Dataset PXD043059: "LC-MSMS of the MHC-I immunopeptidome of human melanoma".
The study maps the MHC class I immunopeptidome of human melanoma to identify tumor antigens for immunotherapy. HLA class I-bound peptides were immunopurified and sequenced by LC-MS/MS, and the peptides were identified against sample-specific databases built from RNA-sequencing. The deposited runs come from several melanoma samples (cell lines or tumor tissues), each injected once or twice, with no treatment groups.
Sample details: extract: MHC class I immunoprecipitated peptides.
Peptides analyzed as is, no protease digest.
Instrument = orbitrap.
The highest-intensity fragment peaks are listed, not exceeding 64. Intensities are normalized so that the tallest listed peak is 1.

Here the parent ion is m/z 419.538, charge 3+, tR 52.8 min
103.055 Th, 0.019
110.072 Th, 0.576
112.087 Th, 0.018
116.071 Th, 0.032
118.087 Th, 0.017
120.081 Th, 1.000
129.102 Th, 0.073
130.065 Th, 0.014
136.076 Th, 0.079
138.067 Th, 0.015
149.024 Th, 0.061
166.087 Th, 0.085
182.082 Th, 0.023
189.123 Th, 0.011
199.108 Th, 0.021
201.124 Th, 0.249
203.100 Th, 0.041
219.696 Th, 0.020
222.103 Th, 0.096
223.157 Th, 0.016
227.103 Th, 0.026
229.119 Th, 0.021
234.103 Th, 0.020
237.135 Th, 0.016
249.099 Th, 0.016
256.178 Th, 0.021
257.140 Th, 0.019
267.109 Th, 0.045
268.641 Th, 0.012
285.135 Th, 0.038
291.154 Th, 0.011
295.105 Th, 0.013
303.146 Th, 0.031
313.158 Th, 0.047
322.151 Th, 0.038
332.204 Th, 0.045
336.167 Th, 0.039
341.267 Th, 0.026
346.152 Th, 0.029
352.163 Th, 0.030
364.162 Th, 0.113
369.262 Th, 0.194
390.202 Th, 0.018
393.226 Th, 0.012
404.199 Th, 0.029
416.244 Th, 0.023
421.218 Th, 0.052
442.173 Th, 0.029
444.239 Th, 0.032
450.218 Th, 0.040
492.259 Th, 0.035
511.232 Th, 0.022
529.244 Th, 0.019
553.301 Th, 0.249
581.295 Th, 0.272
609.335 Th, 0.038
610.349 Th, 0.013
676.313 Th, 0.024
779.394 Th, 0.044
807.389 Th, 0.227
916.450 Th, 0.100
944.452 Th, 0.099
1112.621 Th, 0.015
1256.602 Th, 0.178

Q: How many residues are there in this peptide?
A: Its length is 9 residues.

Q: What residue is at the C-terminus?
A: F = phenylalanine.

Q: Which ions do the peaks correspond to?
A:
166.09: y1
313.16: y2
450.22: y3
676.31: y5
444.24: b3
581.30: b4
291.15: b4²⁺
807.39: b6
404.20: b6²⁺
944.45: b7
416.24: a3
553.30: a4
779.39: a6
1256.60: p
199.11: int PE-CO
227.10: int PE
249.10: int EH-H2O
257.14: int HF-CO
267.11: int EH
285.14: int HF
346.15: int HPE-H2O
364.16: int HPE
511.23: int PEHF
110.07: H immonium
112.09: R-NH3 immonium
120.08: F immonium

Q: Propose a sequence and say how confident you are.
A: RTWHPEHFF
ID confidence: 0.99